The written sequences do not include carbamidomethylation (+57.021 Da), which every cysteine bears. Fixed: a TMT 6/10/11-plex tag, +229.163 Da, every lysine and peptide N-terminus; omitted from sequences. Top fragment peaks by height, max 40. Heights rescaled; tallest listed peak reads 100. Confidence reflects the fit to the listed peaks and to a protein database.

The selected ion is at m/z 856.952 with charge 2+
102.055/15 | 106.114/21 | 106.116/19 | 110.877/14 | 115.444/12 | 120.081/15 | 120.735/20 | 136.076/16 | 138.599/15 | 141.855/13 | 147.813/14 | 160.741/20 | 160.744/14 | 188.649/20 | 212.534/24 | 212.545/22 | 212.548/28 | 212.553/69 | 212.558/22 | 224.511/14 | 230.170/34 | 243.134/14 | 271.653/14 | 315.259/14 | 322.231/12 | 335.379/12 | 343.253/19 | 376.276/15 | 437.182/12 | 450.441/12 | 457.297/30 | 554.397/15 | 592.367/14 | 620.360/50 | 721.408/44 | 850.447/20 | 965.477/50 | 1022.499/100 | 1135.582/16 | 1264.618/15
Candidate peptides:
  LNYTEDGLEAIVF | 99%
PTMs: only the fixed ones
Molecular formula: C76[13C]4H122N15[15N]O25
Monoisotopic mass: 1711.8872 Da
Explained intensity: 51%
Cleavages seen: 9 of 12
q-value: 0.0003
Protein match: Replication factor C subunit 2 (RfC4, P53034)
Species: Drosophila melanogaster
Specificity: one end was not made by the enzyme
Explained peaks: 102.055 is E immonium, 120.081 is F immonium, 136.076 is Y immonium, 230.170 is intact tag, 243.134 is int LE, 315.259 is a1, 343.253 is b1, 457.297 is b2, 592.367 is a3, 620.360 is b3, 721.408 is b4, 850.447 is b5, 965.477 is b6, 1022.499 is b7, 1135.582 is b8, 1264.618 is b9

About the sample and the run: Taxonomy: Drosophila melanogaster. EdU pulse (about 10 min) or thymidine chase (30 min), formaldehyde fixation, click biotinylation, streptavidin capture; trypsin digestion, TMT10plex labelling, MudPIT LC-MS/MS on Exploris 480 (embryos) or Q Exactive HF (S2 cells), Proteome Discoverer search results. Experimental condition: material: whole embryos; time: 3-5 h after egg laying (post-MZT); extract: iPOND streptavidin pull-down of EdU-labelled nascent chromatin; multiplexed conditions: EdU pulse and thymidine chase replicates. The digesting enzyme was trypsin. Ions fragmented via HCD.